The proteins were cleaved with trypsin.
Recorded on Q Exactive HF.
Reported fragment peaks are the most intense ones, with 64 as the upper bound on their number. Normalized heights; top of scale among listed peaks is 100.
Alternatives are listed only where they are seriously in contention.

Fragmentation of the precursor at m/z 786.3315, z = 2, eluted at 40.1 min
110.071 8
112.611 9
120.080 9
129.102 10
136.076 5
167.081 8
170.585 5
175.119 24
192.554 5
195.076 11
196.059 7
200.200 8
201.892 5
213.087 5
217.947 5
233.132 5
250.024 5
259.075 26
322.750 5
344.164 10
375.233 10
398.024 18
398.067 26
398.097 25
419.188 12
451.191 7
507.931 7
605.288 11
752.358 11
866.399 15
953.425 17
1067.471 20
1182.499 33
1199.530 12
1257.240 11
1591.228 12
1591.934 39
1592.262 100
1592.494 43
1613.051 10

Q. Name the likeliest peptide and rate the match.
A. EM(ox)IDNSNFSVEDR, 0.99

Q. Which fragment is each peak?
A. immonium F (120.080) | y1 (175.119) | b2-CH4SO (213.087) | b2-H2O (259.075) | y3 (419.188) | y5 (605.288) | y6 (752.358) | y7 (866.399) | y8 (953.425) | y9 (1067.471) | y10 (1182.499)

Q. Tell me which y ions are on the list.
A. y1, y3, y5, y6, y7, y8, y9 and y10.

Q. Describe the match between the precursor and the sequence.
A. Calc. m/z 786.3358, error -5.4 ppm.